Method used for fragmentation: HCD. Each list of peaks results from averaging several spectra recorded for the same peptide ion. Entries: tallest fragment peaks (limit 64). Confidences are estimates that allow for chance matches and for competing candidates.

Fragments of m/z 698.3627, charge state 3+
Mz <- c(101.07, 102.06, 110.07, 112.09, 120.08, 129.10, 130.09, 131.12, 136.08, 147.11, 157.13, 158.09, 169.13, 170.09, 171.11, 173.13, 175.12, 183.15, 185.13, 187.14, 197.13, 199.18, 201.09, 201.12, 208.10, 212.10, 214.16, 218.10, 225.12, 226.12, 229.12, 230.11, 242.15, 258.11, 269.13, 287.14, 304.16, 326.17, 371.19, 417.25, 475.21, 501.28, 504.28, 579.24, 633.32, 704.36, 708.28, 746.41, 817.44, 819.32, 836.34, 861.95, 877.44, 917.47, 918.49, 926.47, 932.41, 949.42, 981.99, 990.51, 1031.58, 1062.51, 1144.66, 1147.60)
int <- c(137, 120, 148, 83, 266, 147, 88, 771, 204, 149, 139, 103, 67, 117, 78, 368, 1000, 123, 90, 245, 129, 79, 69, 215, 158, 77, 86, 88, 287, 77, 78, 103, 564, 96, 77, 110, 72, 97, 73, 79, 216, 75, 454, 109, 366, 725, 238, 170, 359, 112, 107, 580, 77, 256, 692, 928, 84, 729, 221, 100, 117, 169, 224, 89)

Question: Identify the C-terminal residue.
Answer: Arginine [R].

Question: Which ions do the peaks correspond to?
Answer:
mz,ion
101.07,immonium Q
102.06,immonium E
112.09,immonium R-NH3
157.13,internal-LA-CO
158.09,y(1)-NH3
173.13,internal-SL-CO
175.12,y(1)
185.13,internal-LA
201.09,internal-AE
201.12,internal-SL
214.16,a(2)
225.12,b(2)-NH3
230.11,internal-QE-CO
242.15,b(2)
258.11,internal-QE
287.14,y(2)-NH3
304.16,y(2)
371.19,b(3)
417.25,y(3)
504.28,y(4)
633.32,y(5)
704.36,y(6)
746.41,y(13)(2+)
817.44,y(7)
861.95,y(16)(2+)
917.47,y(17)-H2O(2+)
918.49,y(8)
926.47,y(17)(2+)
949.42,b(9)
981.99,y(18)-NH3(2+)
990.51,y(18)(2+)
1031.58,y(9)
1062.51,b(10)
1144.66,y(10)

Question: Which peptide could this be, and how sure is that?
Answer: LQESGSPIDLITLAESLER + a sodium ion in place of a proton (+21.982 Da) (site open) - almost certain

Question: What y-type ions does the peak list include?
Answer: y1, y2, y3, y4, y5, y6, y7, y8, y9, y10, y13, y16, y17 and y18.

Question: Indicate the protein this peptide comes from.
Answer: Replicative DNA helicase DnaB (dnaB, P0ACB0), residues 75 to 93.